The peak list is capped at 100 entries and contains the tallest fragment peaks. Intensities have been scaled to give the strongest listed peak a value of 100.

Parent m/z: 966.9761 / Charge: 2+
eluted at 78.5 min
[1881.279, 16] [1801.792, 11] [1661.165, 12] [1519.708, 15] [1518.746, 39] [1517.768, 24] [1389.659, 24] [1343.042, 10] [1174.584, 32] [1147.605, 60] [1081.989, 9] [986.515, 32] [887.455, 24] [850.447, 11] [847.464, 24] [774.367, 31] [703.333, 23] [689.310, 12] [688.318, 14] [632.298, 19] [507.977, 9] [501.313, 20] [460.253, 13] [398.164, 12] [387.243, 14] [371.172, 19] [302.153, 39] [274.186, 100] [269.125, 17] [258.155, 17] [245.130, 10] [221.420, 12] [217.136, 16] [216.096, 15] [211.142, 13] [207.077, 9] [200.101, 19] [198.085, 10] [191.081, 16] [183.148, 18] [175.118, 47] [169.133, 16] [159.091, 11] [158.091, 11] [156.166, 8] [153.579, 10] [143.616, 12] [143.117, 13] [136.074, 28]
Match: LMGIESQGMVLAAGDADVR 99%
Modifications: none
Calculated monoisotopic mass: 1931.9445 Da
Error: -3.5 ppm
Bond coverage: 12 of 18
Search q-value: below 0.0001
Source protein: Methionine--tRNA ligase (metG, A0A0K2GGT8)
Position in protein: 628-646
Taxon: Nitrospira moscoviensis
Residues whose order the peaks leave open: L1-M2, I4-E5, S6-Q7, G8-M9, G14-D15, A16-D17
Assignments: 158.09 [y1-NH3+], 175.12 [y1+], 198.09 [internal-SQ-H2O], 200.10 [internal-AAG], 216.10 [internal-SQ], 217.14 [a2+], 245.13 [b2+], 274.19 [y2+], 302.15 [b3+], 460.25 [y4+], 632.30 [y6+], 703.33 [y7+], 774.37 [y8+], 887.46 [y9+], 986.52 [y10+], 1174.58 [y12+], 1389.66 [y14+]

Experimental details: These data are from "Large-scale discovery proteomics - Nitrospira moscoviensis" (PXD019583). The origin of the sample is Nitrospira moscoviensis. Experimental condition: run type: fraction series; strain: M-1; genome: NZ_CP011801.1; material: cells; medium: NOB mineral salts medium with nitrite; setting: membrane bioreactor, steady state; extract: soluble protein fraction, high pH reversed-phase fractionated; fraction: high pH fraction 6. Peptides were generated by digestion with trypsin. Which instrument? Q Exactive.